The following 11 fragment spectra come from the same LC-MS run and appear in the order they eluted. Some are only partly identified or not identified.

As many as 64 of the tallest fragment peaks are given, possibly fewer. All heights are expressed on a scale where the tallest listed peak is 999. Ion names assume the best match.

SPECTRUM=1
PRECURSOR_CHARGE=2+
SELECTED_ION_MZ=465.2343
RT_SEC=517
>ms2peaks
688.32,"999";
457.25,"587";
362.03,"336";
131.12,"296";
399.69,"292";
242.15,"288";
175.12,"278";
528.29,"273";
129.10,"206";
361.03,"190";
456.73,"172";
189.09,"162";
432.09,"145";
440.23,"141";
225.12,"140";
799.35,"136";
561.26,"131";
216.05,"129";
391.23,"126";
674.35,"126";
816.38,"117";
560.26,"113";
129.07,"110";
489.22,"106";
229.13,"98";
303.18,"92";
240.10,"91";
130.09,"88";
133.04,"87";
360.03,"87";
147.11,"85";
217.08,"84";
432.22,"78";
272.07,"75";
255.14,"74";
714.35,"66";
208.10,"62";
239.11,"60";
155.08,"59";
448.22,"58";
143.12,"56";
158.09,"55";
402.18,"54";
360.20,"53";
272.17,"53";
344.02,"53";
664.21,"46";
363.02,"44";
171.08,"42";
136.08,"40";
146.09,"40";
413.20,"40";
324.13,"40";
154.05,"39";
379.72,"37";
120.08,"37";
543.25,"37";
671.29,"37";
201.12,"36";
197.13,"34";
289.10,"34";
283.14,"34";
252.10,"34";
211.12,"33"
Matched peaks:
| m/z | ion |
|---|---|
| 133.04 | imm. C(cam) |
| 155.08 | internal-PG |
| 158.09 | y1-NH3+ |
| 175.12 | y1+ |
| 225.12 | b2-NH3+ |
| 229.13 | y4++ |
| 242.15 | b2+ |
| 283.14 | internal-PGQ |
| 289.10 | internal-QC(+57.02) |
| 303.18 | y2+ |
| 360.20 | y3+ |
| 402.18 | b3+ |
| 440.23 | y4-NH3+ |
| 457.25 | y4+ |
| 528.29 | y5+ |
| 671.29 | y6-NH3+ |
| 688.32 | y6+ |
| 799.35 | y7-NH3+ |
| 816.38 | y7+ |
Candidate: IQC(+57.02)APGQR
Assignment confidence: very strong, 99%
Chemical formula: C37H64N14O12S; Intensity explained: 45%; Peptide ends: one end was not made by the enzyme

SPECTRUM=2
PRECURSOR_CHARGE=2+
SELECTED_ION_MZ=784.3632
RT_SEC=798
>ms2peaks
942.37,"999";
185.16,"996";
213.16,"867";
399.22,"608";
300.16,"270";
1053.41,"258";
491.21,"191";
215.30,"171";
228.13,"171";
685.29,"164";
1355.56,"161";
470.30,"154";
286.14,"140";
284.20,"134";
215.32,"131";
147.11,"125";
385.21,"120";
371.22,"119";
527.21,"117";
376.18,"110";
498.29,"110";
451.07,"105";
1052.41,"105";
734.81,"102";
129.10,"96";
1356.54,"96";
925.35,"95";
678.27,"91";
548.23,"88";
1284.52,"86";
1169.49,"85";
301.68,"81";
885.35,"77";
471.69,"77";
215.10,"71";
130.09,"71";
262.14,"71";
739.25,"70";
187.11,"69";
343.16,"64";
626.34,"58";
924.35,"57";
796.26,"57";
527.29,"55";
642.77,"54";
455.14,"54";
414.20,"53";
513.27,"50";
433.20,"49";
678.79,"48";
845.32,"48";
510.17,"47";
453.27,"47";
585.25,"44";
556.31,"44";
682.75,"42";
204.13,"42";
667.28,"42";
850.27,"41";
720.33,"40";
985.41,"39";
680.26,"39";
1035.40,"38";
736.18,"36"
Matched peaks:
| m/z | ion |
|---|---|
| 129.10 | y1-H2O+ |
| 130.09 | y1-NH3+ |
| 147.11 | y1+ |
| 185.16 | a2+ |
| 187.11 | internal-DV-CO |
| 213.16 | b2+ |
| 215.10 | internal-DV |
| 228.13 | internal-VQ |
| 262.14 | y2+ |
| 284.20 | b3+ |
| 286.14 | internal-ADV |
| 300.16 | internal-LAD |
| 343.16 | internal-DVQ |
| 371.22 | a4+ |
| 376.18 | y3+ |
| 399.22 | b4+ |
| 414.20 | internal-ADVQ |
| 470.30 | a5+ |
| 471.69 | y7++ |
| 491.21 | y4+ |
| 498.29 | b5+ |
| 527.21 | y8-NH3++ |
| 585.25 | y9++ |
| 626.34 | b6+ |
| 642.77 | y10++ |
| 667.28 | y5-H2O+ |
| 685.29 | y5+ |
| 796.26 | internal-PC(+57.02)H(+57.02)DND |
| 845.32 | y6+ |
| 924.35 | y7-H2O+ |
| 925.35 | y7-NH3+ |
| 942.37 | y7+ |
| 1052.41 | y8-H2O+ |
| 1053.41 | y8-NH3+ |
| 1169.49 | y9+ |
| 1284.52 | y10+ |
| 1355.56 | y11+ |
Candidate: VLADVQPC(+57.02)H(+57.02)DNDK
Assignment confidence: weak, 45%
Next best: VLADVQPC(+57.02)HD(+57.02)NDK, very weak, 30%
The fragments leave the site open.

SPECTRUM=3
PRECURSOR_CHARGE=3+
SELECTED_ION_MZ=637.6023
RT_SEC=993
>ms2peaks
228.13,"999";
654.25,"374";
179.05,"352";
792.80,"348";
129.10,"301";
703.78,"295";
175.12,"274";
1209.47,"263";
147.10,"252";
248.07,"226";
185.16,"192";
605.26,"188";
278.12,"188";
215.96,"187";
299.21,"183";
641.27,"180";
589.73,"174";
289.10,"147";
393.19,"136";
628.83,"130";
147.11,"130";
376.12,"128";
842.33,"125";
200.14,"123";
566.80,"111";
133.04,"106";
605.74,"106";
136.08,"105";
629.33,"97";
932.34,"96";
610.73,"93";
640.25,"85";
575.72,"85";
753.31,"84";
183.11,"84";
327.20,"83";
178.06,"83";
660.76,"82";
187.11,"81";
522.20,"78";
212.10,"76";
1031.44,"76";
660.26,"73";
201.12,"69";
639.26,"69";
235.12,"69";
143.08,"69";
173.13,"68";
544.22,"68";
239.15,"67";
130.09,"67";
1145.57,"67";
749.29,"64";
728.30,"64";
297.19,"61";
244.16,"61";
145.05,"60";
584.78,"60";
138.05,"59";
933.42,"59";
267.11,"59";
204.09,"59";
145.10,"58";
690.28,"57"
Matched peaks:
| m/z | ion |
|---|---|
| 133.04 | imm. C(cam) |
| 179.05 | y1+ |
| 200.14 | a3+ |
| 228.13 | b3+ |
| 278.12 | y2+ |
| 299.21 | a4+ |
| 327.20 | b4+ |
| 544.22 | y4+ |
| 641.27 | y5+ |
| 660.26 | y11-H2O++ |
| 660.76 | y11-NH3++ |
| 728.30 | y6+ |
| 749.29 | y12++ |
| 792.80 | y13++ |
| 842.33 | y14++ |
| 1209.47 | y10+ |
Candidate: GGLVSC(+57.02)QPSHC(+57.02)SPHEVC(+57.02)
Assignment confidence: very strong, 99%
Chemical formula: C76H119N25O27S3; Intensity explained: 37%; Peptide ends: one end was not made by the enzyme

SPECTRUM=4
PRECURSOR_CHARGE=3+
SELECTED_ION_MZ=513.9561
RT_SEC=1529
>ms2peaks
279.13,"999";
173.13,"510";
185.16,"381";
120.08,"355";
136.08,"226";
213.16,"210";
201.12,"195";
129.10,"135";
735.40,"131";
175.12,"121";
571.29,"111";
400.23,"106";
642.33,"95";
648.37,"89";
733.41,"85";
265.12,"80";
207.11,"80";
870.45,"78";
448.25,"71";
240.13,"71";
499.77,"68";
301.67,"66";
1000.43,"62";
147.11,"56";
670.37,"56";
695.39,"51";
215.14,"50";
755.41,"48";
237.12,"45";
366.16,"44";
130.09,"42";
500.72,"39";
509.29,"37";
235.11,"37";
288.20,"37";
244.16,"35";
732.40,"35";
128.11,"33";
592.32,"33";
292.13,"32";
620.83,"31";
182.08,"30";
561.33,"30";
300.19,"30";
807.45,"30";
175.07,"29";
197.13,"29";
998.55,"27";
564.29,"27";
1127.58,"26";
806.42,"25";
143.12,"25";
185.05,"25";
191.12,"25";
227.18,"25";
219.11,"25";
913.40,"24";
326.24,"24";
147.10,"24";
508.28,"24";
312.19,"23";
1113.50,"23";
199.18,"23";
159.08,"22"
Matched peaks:
| m/z | ion |
|---|---|
| 173.13 | a2+ |
| 175.12 | y1+ |
| 201.12 | b2+ |
| 300.19 | b3+ |
| 326.24 | internal-IVL |
| 400.23 | y3+ |
| 499.77 | y9++ |
| 508.28 | parent-NH3+++ |
| 564.29 | y10++ |
| 571.29 | y5+ |
| 620.83 | y11++ |
| 642.33 | y6+ |
| 670.37 | y12++ |
| 755.41 | y7+ |
| 870.45 | y8+ |
| 998.55 | y9+ |
| 1127.58 | y10+ |
Candidate: SIVLEKDLAGNPQR
Assignment confidence: very strong, 99%
Chemical formula: C66H114N20O22; Intensity explained: 28%; Peptide ends: one end was not made by the enzyme

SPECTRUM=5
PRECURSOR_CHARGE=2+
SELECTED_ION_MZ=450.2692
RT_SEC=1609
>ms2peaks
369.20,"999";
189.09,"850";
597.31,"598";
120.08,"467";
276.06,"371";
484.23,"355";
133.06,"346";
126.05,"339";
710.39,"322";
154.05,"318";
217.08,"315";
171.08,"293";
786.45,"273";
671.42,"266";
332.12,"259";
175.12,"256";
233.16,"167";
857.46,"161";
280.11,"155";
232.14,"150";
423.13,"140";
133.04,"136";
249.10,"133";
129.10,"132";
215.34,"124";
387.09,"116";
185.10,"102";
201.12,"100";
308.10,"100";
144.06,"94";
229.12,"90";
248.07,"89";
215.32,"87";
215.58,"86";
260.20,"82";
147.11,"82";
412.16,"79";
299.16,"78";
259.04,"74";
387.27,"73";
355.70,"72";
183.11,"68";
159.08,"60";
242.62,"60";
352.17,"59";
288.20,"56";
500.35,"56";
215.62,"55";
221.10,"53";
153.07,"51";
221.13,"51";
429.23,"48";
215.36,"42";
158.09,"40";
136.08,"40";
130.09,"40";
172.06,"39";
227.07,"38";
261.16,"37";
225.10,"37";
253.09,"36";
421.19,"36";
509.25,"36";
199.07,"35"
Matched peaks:
| m/z | ion |
|---|---|
| 158.09 | y1-NH3+ |
| 175.12 | y1+ |
| 201.12 | a2+ |
| 229.12 | b2+ |
| 288.20 | y2+ |
| 387.27 | y3+ |
| 500.35 | y4+ |
| 671.42 | y6+ |
| 786.45 | y7+ |
Candidate: IDGNLVIR
Assignment confidence: strong, 90%
Chemical formula: C39H70N12O12; Intensity explained: 12%

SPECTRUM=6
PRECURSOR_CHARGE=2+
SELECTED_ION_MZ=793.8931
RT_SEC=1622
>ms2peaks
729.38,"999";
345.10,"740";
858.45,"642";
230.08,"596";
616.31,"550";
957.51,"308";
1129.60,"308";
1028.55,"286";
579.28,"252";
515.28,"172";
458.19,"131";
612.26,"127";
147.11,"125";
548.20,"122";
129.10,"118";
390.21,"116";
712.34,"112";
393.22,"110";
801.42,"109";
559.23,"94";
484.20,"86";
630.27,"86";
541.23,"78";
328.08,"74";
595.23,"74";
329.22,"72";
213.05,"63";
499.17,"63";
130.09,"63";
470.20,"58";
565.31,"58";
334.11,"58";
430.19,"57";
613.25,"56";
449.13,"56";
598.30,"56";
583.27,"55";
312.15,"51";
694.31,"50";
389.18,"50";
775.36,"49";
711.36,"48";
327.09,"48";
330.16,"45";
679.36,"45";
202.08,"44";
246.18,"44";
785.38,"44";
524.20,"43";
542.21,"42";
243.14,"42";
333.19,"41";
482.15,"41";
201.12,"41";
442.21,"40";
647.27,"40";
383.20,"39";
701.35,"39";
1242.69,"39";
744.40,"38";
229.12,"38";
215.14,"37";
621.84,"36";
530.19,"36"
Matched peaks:
| m/z | ion |
|---|---|
| 129.10 | y1-H2O+ |
| 130.09 | y1-NH3+ |
| 147.11 | y1+ |
| 201.12 | internal-DL-CO |
| 202.08 | a2+ |
| 213.05 | b2-NH3+ |
| 215.14 | internal-LT |
| 229.12 | internal-DL |
| 230.08 | b2+ |
| 243.14 | internal-GGK |
| 312.15 | internal-DLT-H2O |
| 327.09 | b3-H2O+ |
| 328.08 | b3-NH3+ |
| 330.16 | internal-DLT |
| 333.19 | y2+ |
| 345.10 | b3+ |
| 390.21 | y3+ |
| 430.19 | a4+ |
| 458.19 | b4+ |
| 470.20 | internal-PEGW |
| 541.23 | b5-H2O+ |
| 542.21 | b5-NH3+ |
| 559.23 | b5+ |
| 565.31 | y11++ |
| 598.30 | y5-H2O+ |
| 612.26 | b6-H2O+ |
| 613.25 | b6-NH3+ |
| 616.31 | y5+ |
| 621.84 | y12++ |
| 630.27 | b6+ |
| 679.36 | y13++ |
| 744.40 | y6+ |
| 785.38 | parent-NH3++ |
| 801.42 | y7+ |
| 858.45 | y8+ |
| 957.51 | y9+ |
| 1028.55 | y10+ |
| 1129.60 | y11+ |
| 1242.69 | y12+ |
Candidate: NDDLTAVGGKPEGWK
Assignment confidence: very strong, 99%
Chemical formula: C69H107N19O24; Intensity explained: 67%; Peptide ends: one end was not made by the enzyme

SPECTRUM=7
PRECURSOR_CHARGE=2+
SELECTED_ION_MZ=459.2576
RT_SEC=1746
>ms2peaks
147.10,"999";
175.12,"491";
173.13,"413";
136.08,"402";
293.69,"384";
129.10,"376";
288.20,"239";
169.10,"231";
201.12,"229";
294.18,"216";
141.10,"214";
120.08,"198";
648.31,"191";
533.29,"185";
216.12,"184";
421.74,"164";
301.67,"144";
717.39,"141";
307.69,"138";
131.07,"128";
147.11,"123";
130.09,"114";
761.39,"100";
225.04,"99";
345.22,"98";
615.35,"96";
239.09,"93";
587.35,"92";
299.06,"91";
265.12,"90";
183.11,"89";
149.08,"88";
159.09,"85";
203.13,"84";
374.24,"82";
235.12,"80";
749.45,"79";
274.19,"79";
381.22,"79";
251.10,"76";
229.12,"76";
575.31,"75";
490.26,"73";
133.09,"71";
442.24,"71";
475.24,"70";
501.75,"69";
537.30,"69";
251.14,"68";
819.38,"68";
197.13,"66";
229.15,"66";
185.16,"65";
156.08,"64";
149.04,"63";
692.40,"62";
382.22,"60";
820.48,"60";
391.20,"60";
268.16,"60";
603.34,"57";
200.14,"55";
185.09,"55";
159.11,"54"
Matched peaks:
| m/z | ion |
|---|---|
| 173.13 | a2+ |
| 175.12 | y1+ |
| 183.11 | b2-H2O+ |
| 201.12 | b2+ |
| 288.20 | y2+ |
| 490.26 | y4+ |
| 603.34 | y5+ |
| 717.39 | y6+ |
Candidate: SINISDIR
Assignment confidence: strong, 90%
Chemical formula: C38H68N12O14; Intensity explained: 19%; Peptide ends: one end was not made by the enzyme

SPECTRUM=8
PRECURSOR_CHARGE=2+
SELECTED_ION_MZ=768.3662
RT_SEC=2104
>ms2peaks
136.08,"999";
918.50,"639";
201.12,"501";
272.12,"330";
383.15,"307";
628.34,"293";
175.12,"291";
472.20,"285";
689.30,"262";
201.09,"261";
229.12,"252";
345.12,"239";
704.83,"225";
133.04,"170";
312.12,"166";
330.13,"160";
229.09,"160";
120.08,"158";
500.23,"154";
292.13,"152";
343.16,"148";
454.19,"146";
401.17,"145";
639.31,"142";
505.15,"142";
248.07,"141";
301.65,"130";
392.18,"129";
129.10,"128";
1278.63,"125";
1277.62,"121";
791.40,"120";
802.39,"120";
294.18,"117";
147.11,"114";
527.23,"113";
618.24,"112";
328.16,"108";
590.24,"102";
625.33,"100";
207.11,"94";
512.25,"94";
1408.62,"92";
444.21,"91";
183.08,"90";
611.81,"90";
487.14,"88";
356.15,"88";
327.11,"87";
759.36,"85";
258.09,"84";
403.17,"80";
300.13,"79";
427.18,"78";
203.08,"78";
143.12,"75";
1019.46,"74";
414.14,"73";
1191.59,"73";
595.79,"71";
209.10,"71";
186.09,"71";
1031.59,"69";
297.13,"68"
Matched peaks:
| m/z | ion |
|---|---|
| 120.08 | imm. F |
| 129.10 | y1-H2O+ |
| 133.04 | a1+ |
| 147.11 | y1+ |
| 258.09 | b2+ |
| 294.18 | y2+ |
| 327.11 | b3-H2O+ |
| 328.16 | internal-QAQ |
| 345.12 | b3+ |
| 487.14 | b4-H2O+ |
| 505.15 | b4+ |
| 512.25 | internal-PSQAQ |
| 590.24 | a5+ |
| 618.24 | b5+ |
| 625.33 | internal-PSQAQL |
| 759.36 | parent-H2O++ |
| 918.50 | y8+ |
| 1031.59 | y9+ |
Candidate: C(+57.02)PSC(+57.02)IPSQAQLFK
Assignment confidence: strong, 90%
Chemical formula: C66H106N18O20S2; Intensity explained: 25%; Peptide ends: one end was not made by the enzyme

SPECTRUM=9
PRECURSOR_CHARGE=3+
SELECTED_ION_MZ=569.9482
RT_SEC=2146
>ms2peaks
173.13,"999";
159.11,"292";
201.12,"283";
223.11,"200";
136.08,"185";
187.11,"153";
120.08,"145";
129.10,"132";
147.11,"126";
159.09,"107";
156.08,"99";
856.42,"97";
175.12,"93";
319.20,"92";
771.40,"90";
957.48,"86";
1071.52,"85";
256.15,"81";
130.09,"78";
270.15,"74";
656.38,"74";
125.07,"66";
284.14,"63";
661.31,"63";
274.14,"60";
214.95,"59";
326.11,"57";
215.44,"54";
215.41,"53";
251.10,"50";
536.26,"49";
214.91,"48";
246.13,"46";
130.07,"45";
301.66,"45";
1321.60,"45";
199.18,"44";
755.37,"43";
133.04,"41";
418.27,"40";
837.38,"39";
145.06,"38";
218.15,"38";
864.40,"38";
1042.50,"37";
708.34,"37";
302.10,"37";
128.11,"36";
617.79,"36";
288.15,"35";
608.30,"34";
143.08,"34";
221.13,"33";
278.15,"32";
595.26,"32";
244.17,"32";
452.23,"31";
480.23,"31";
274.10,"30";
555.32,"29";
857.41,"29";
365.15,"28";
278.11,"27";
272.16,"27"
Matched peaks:
| m/z | ion |
|---|---|
| 129.10 | y1-H2O+ |
| 130.09 | y1-NH3+ |
| 136.08 | imm. Y |
| 147.11 | y1+ |
| 159.09 | imm. W |
| 159.11 | internal-SV-CO |
| 173.13 | a2+ |
| 187.11 | internal-SV |
| 201.12 | b2+ |
| 218.15 | y2+ |
| 223.11 | internal-SY-CO |
| 251.10 | internal-SY |
| 270.15 | b3-H2O+ |
| 272.16 | internal-VTA |
| 274.14 | internal-SVS |
| 278.11 | internal-YN |
| 288.15 | b3+ |
| 319.20 | y3+ |
| 365.15 | internal-SYN |
| 418.27 | y4+ |
| 536.26 | y9++ |
| 555.32 | y5+ |
| 617.79 | y10++ |
| 656.38 | y6+ |
| 661.31 | y11++ |
| 771.40 | y7+ |
| 957.48 | y8+ |
| 1071.52 | y9+ |
Candidate: SLSVSYNWDTHVTAK
Assignment confidence: very strong, 99%
Chemical formula: C76H114N20O25; Intensity explained: 66%; Peptide ends: one end was not made by the enzyme

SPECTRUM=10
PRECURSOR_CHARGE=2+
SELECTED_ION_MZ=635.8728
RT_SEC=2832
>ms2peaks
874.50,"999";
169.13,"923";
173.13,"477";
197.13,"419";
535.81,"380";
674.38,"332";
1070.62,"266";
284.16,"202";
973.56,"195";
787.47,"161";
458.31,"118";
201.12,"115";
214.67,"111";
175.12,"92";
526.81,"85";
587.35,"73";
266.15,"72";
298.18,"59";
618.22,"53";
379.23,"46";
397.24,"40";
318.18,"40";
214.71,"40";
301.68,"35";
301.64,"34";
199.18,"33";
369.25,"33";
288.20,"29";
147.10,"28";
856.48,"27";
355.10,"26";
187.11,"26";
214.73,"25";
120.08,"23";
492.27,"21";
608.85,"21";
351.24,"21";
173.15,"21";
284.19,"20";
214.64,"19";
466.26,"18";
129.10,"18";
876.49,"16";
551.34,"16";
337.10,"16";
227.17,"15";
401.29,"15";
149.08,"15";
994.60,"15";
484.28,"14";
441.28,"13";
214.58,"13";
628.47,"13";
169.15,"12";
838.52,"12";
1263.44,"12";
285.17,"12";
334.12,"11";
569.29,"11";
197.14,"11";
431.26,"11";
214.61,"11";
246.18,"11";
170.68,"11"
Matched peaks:
| m/z | ion |
|---|---|
| 169.13 | internal-PV-CO |
| 173.13 | a2+ |
| 175.12 | y1+ |
| 187.11 | internal-VS |
| 197.13 | internal-PV |
| 199.18 | internal-LL-CO |
| 201.12 | b2+ |
| 227.17 | internal-LL |
| 266.15 | internal-PVS-H2O |
| 284.16 | internal-PVS |
| 288.20 | y2+ |
| 298.18 | b3+ |
| 369.25 | a4+ |
| 379.23 | b4-H2O+ |
| 397.24 | b4+ |
| 401.29 | y3+ |
| 441.28 | y4-NH3+ |
| 458.31 | y4+ |
| 466.26 | b5-H2O+ |
| 484.28 | b5+ |
| 526.81 | y10-H2O++ |
| 535.81 | y10++ |
| 587.35 | y5+ |
| 674.38 | y6+ |
| 787.47 | y7+ |
| 856.48 | y8-H2O+ |
| 874.50 | y8+ |
| 973.56 | y9+ |
| 1070.62 | y10+ |
Candidate: SLPVSLSEGLLR
Assignment confidence: very strong, 99%
Chemical formula: C56H99N15O18; Intensity explained: 87%; Peptide ends: one end was not made by the enzyme

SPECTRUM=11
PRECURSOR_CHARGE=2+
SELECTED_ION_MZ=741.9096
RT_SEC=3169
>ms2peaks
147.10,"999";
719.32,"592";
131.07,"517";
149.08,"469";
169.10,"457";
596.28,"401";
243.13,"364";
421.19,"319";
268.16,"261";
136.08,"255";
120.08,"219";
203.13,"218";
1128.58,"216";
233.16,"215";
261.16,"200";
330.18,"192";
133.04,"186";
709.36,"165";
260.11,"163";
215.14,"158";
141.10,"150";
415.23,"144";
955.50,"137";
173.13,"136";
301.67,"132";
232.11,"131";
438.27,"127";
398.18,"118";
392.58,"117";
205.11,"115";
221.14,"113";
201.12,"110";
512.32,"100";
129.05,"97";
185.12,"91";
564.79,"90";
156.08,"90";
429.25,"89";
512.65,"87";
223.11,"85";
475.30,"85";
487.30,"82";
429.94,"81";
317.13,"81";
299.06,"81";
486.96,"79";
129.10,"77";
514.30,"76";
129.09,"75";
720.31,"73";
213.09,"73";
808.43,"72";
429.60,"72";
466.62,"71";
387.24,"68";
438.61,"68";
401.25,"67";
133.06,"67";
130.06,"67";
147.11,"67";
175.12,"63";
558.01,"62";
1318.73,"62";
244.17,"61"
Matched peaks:
| m/z | ion |
|---|---|
| 120.08 | imm. F |
| 133.06 | y1+ |
| 233.16 | a2+ |
| 261.16 | b2+ |
| 398.18 | y3+ |
| 401.25 | a4+ |
| 429.25 | b4+ |
| 596.28 | y5+ |
| 709.36 | y6+ |
| 808.43 | y7+ |
| 955.50 | y8+ |
Candidate: LFPAVFVLPTHQN
Assignment confidence: strong, 95%
Chemical formula: C72H107N17O17; Intensity explained: 17%; Peptide ends: one end was not made by the enzyme

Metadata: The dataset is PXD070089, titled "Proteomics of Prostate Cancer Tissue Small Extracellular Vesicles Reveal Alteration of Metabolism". The sample was obtained from Mus musculus. Sample details: material: prostate tissue small extracellular vesicles; extract: ultracentrifugation with iodixanol density cushion. Protease: trypsin. Spectra were acquired by HCD fragmentation; the instrument was Q Exactive HF.